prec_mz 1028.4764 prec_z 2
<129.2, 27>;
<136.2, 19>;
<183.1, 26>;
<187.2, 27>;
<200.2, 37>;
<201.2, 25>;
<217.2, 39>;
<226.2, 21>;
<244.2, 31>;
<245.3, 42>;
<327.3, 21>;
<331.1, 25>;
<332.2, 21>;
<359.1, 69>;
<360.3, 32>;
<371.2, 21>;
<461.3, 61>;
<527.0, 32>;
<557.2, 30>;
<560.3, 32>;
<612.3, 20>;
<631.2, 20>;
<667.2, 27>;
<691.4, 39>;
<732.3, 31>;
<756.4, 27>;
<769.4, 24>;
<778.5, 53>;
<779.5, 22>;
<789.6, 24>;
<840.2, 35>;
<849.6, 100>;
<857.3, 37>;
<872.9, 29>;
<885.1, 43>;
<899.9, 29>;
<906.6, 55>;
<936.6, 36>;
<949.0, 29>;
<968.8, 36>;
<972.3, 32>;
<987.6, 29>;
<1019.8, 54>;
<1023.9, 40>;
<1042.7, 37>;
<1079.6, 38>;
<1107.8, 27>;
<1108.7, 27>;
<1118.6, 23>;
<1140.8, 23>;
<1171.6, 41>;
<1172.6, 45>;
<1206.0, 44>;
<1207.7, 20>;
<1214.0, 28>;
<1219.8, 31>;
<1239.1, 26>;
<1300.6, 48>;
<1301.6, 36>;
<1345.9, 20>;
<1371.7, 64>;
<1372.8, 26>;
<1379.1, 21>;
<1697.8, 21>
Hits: {"(+26)-AFNPTQAEETYSMVTANR": "85%"}
Precursor error: +0.7 ppm
Explained intensity: 45%
Bond coverage: 11 of 17
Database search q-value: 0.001
Protein: Photosystem II D2 protein (psbD, P56761)
Taxon: Arabidopsis thaliana
Neutral mass: 2054.938 Da
Order not shown by the fragments: A1-F2, P4-T5, T10-Y11, T15-R18
Fragment assignments:
<129.2, 27> = ?;
<136.2, 19> = imm Y;
<183.1, 26> = ?;
<187.2, 27> = ?;
<200.2, 37> = ?;
<201.2, 25> = ?;
<217.2, 39> = a2;
<226.2, 21> = ?;
<244.2, 31> = ?;
<245.3, 42> = b2;
<327.3, 21> = ?;
<331.1, 25> = a3;
<332.2, 21> = ?;
<359.1, 69> = b3;
<360.3, 32> = ?;
<371.2, 21> = ?;
<461.3, 61> = y4;
<527.0, 32> = ?;
<557.2, 30> = b5;
<560.3, 32> = y5;
<612.3, 20> = ?;
<631.2, 20> = ?;
<667.2, 27> = b6-H2O;
<691.4, 39> = y6;
<732.3, 31> = ?;
<756.4, 27> = b7;
<769.4, 24> = ?;
<778.5, 53> = y7;
<779.5, 22> = y7 13C;
<789.6, 24> = ?;
<840.2, 35> = ?;
<849.6, 100> = y15 2+;
<857.3, 37> = ?;
<872.9, 29> = ?;
<885.1, 43> = ?;
<899.9, 29> = ?;
<906.6, 55> = y16 2+;
<936.6, 36> = ?;
<949.0, 29> = ?;
<968.8, 36> = ?;
<972.3, 32> = ?;
<987.6, 29> = ?;
<1019.8, 54> = prec-H2O 2+;
<1023.9, 40> = ?;
<1042.7, 37> = y9;
<1079.6, 38> = ?;
<1107.8, 27> = ?;
<1108.7, 27> = ?;
<1118.6, 23> = ?;
<1140.8, 23> = ?;
<1171.6, 41> = y10;
<1172.6, 45> = ?;
<1206.0, 44> = ?;
<1207.7, 20> = ?;
<1214.0, 28> = ?;
<1219.8, 31> = ?;
<1239.1, 26> = ?;
<1300.6, 48> = y11;
<1301.6, 36> = y11 13C;
<1345.9, 20> = ?;
<1371.7, 64> = y12;
<1372.8, 26> = y12 13C;
<1379.1, 21> = ?;
<1697.8, 21> = y15

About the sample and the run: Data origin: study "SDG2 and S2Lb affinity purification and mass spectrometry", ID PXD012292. Species of origin: Arabidopsis thaliana. Recorded for this sample: material: seedlings; time: 10 days old. For digestion, trypsin was used. The experiment used Orbitrap Fusion as its mass spectrometer. Low-resolution MS/MS; allow 0.5 m/z on fragment masses.